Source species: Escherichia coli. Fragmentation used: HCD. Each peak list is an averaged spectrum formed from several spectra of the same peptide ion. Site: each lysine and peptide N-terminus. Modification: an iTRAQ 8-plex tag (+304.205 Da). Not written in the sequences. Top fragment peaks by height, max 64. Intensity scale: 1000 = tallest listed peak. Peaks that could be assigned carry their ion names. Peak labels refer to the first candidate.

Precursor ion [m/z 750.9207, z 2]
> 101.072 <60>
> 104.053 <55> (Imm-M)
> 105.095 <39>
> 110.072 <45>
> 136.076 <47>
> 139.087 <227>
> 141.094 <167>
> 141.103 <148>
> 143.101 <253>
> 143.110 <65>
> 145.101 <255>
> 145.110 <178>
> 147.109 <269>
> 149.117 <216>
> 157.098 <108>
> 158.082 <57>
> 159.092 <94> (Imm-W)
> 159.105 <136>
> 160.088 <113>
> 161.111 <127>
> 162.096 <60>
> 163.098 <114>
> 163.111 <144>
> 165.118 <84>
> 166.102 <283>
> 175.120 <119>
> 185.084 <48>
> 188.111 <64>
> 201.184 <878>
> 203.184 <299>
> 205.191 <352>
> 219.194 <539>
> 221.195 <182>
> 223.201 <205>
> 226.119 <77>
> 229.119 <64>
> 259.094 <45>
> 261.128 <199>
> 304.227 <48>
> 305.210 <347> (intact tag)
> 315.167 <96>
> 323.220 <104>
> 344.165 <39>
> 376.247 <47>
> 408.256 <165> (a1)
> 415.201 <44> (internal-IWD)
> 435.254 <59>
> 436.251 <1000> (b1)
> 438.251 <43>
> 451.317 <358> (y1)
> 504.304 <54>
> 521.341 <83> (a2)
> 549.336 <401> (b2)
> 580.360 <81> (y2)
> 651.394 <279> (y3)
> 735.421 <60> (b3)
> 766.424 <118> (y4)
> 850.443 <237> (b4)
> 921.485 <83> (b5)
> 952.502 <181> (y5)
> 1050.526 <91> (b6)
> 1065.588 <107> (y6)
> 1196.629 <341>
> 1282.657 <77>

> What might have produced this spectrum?
#1 MIWDAEK [0.99]

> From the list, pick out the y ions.
y1, y2, y3, y4, y5 and y6.

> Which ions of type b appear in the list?
b1, b2, b3, b4, b5 and b6.

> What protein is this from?
Cysteine synthase A (cysK, P0ABK5), residues 49 to 55.